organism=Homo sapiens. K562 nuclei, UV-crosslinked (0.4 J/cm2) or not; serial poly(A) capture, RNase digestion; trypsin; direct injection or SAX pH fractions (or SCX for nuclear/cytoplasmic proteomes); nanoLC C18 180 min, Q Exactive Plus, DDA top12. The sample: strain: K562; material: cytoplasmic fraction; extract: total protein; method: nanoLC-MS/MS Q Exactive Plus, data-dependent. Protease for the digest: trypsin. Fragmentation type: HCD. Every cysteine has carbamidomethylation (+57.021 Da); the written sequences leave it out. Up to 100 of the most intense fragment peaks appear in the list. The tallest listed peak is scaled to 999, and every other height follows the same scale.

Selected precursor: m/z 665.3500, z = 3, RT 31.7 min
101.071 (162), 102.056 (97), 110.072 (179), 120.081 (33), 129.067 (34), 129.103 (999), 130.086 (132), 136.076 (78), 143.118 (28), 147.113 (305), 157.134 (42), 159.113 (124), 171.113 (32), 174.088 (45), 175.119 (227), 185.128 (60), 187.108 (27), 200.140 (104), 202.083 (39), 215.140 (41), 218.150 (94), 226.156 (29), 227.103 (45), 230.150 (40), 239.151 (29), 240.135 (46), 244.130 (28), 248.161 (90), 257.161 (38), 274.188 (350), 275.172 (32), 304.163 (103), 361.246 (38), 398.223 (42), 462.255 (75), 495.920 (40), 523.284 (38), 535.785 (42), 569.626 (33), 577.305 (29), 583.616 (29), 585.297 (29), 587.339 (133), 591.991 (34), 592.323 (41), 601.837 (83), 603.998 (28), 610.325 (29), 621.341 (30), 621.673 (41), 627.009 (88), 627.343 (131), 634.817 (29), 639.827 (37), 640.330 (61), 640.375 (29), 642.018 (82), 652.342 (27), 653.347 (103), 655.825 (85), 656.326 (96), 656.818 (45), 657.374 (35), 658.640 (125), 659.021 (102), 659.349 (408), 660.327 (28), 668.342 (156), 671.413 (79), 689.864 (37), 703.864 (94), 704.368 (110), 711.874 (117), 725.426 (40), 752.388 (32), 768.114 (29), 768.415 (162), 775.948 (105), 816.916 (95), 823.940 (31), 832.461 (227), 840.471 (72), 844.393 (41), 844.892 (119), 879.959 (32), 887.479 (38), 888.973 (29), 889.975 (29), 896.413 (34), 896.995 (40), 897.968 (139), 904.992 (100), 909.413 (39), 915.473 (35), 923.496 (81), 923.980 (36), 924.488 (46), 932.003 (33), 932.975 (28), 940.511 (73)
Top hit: NSQKIDRLDGAHAPELTK isolated at M+1
Assignment confidence: 90%
Calculated mass: 1992.0389 Da | Share of listed intensity explained: 53% | Bond coverage: 13 of 17 | Protein match: Glutaredoxin-3 (GLRX3, O76003) | Species: Homo sapiens | Neutral mass: 1993.028 Da (M+1 peak)
Peak labels: 147.113 (y1+), 248.161 (y2+), 361.246 (y3+), 587.339 (y5+), 398.223 (y7++), 923.496 (y9+), 462.255 (y9++), 711.874 (y13++), 768.415 (y14++), 832.461 (y15++), 627.009 (y17+++), 202.083 (b2+), 535.785 (b9++), 668.342 (b12++), 703.864 (b13++), 752.388 (b14++), 816.916 (b15++), 923.980 (b17++), 129.103 (y1-H2O+), 130.086 (y1-NH3+), 230.150 (y2-H2O+), 640.375 (y6-H2O+), 823.940 (y15-NH3++), 887.479 (y16-H2O++), 915.473 (b17-NH3++), 174.088 (a2+), 659.021 (prec-H2O+++), 659.349 (prec-NH3+++), 101.071 (imm. Q), 102.056 (imm. E), 110.072 (imm. H), 627.343 (y17+++ iso1), 704.368 (b13++ iso1), 924.488 (b17++ iso1)